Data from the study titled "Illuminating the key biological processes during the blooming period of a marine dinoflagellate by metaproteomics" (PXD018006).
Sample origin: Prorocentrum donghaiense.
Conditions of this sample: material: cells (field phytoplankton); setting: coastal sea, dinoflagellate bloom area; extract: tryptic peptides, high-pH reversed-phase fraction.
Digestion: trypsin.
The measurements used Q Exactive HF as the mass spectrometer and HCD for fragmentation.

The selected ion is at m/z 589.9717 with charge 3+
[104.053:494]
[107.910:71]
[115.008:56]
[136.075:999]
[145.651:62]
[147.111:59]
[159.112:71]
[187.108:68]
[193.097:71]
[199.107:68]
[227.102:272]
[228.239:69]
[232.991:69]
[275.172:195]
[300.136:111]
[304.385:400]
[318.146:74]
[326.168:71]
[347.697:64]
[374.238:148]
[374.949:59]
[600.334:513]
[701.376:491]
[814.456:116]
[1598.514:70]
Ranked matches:
1. VSMLATMGYITPEVAGK, probability 99%
Mods: none; Elemental formula: C78H130N18O24S2; Mass error: -0.8 ppm; Share of listed intensity explained: 79%; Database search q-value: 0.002; Precursor neutral mass: 1766.893 Da; Stretches of unproven order: V1-S2, L4-Y9, P12-E13, A15-G16
Fragment annotation: 104.053 (imm M), 136.075 (imm Y), 147.111 (y(1)), 159.112 (a(2)), 187.108 (b(2)), 199.107 (internal TP), 227.102 (internal PE), 275.172 (y(3)), 300.136 (b(3)-H2O), 318.146 (b(3)), 326.168 (internal PEV), 374.238 (y(4)), 600.334 (y(6)), 701.376 (y(7)), 814.456 (y(8))